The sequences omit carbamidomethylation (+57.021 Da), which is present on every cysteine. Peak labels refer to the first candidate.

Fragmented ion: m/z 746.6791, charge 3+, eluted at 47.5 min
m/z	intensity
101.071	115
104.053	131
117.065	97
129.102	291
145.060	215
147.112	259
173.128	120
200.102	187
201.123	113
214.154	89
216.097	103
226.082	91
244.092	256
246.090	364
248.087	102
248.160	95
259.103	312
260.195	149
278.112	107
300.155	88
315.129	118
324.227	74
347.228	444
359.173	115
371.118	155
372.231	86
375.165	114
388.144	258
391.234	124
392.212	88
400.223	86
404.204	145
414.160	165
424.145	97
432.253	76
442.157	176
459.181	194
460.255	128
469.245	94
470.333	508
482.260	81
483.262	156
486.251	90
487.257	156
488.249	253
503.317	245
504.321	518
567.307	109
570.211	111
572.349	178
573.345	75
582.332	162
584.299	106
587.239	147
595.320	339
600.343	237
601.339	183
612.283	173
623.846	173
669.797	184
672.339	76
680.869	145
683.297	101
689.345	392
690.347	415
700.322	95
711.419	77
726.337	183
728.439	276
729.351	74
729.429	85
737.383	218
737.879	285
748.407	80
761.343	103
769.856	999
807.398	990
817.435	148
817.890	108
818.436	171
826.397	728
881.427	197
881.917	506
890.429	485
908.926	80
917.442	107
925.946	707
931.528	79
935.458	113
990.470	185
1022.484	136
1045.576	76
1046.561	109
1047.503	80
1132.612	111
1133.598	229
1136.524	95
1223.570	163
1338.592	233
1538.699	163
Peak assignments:
y1 +K 147.112
y3 +RE 432.253
y4 +Y 595.320
y6 +PD 807.398
y6^2+ 404.204
y7 +Q 935.458
y8 +S 1022.484
y9 +N 1136.524
y10 +S 1223.570
y10^2+ 612.283
y11 +D 1338.592
y11^2+ 669.797
y12^2+ +I 726.337
y13 +S 1538.699
y13^2+ 769.856
y14^2+ +I 826.397
y15^2+ +Q 890.429
y16^2+ +A 925.946
y17^2+ +E 990.470
y18^2+ +N 1047.503
b2 +SG 145.060
b3 +N 259.103
b4 +E 388.144
b5 +A 459.181
b6 +Q 587.239
b7 +I 700.322
y1-H2O 129.102
y7-H2O 917.442
y13-NH3^2+ 761.343
y14-NH3^2+ 817.890
y15-H2O^2+ 881.427
y15-NH3^2+ 881.917
b4-NH3 371.118
b5-NH3 442.157
b6-NH3 570.211
b7-NH3 683.297
a2 117.065
IS-CO internal 173.128
AQ internal 200.102
IS internal 201.123
SQ internal 216.097
NE-H2O internal 226.082
NE internal 244.092
NEA internal 315.129
imm Q 101.071
Candidate peptides:
#1 SGNEAQISIDSNSQPDYREK (confidence 0.99)
Mods: none
Calculated mass: 2237.0196 Da
Intensity explained: 54%
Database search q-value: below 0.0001
From protein: Ketol-acid reductoisomerase (ilvC, A0A412YDC4)
Location: 300-319
Precursor neutral mass: 2237.015 Da
Order not fixed by the main ion series: S1-G2, P15-D16, R18-E19
Apparently also in the isolation window: MNLSNLKPAEGSTK, 2+, precursor 745.39. Ions: b2 246.090, y2 248.160, b3 359.173, y4 392.212, y7 689.345, y8 817.435

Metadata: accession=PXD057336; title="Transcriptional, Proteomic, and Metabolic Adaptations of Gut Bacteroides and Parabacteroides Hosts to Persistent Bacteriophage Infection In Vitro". The protein sample was treated with trypsin for digestion. MS instrument: Orbitrap Exploris 480 | fragmentation: HCD.